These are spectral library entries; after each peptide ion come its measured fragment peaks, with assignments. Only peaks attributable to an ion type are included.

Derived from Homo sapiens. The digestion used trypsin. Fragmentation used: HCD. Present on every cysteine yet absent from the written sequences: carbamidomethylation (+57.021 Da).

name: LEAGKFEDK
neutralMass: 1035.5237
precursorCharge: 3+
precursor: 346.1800
120.081   30 "immonium F"
129.066   5 "AG internal"
129.103   100 "y_1-H2O"
130.087   35 "y_1-NH3"
147.113   36 "y_1"
173.092   18 "EA-CO internal"
183.077   10 "EA-H2O internal"
186.124   40 "GK internal"
201.087   6 "EA internal"
215.139   45 "a_2"
243.134   13 "b_2"
244.130   6 "y_2-H2O"
245.113   4 "y_2-NH3"
249.124   3 "FE-CO internal"
257.161   4 "AGK internal"
262.140   42 "y_2"
277.119   5 "FE internal"
333.193   2 "GKF internal"
373.173   14 "y_3-H2O"
391.183   9 "y_3"
392.144   4 "FED internal"
404.228   4 "AGKF internal"
462.237   3 "GKFE internal"
520.243   5 "y_4-H2O"
538.252   40 "y_4"
666.350   5 "y_5"
705.355   3 "y_6-H2O"
723.368   18 "y_6"
794.405   2 "y_7"
Assignment confidence: 90%

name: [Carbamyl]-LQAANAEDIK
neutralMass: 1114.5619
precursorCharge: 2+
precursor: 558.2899
129.103   91 "a_1"
130.087   18 "y_1-NH3"
147.113   38 "y_1"
157.097   43 "b_1"
186.088   12 "AN internal"
200.103   7 "QA internal"
201.124   15 "DI-CO internal"
229.119   7 "DI internal"
257.125   8 "AAN internal"
260.197   43 "y_2"
268.129   13 "b_2-NH3"
285.157   60 "b_2"
328.161   8 "AANA internal"
339.167   10 "b_3-NH3"
356.192   26 "b_3"
358.198   99 "y_3-NH3"
375.225   19 "y_3"
430.158   9 "NAED internal"
504.267   16 "y_4"
575.305   18 "y_5"
672.327   7 "y_6-NH3"
689.346   29 "y_6"
760.386   54 "y_7"
831.423   100 "y_8"
942.459   19 "y_9-NH3"
Assignment confidence: 99%

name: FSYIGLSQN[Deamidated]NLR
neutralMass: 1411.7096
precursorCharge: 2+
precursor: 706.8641
101.071   9 "immonium Q"
120.081   50 "immonium F"
136.076   100 "immonium Y"
143.118   7 "IG-CO internal"
171.113   5 "IG internal"
173.129   8 "LS-CO internal"
175.119   17 "y_1"
201.123   12 "LS internal"
207.113   9 "a_2"
217.097   5 "b_2-H2O"
223.108   5 "SY-CO internal"
235.108   11 "b_2"
249.160   17 "YI-CO internal"
251.103   5 "SY internal"
277.155   5 "YI internal"
288.203   5 "y_2"
380.161   30 "b_3-H2O"
398.171   12 "b_3"
402.247   25 "y_3"
517.273   12 "y_4"
645.334   8 "y_5"
732.365   30 "y_6"
845.450   15 "y_7"
902.471   77 "y_8"
1015.556   20 "y_9"
1178.618   7 "y_10"
Assignment confidence: 95%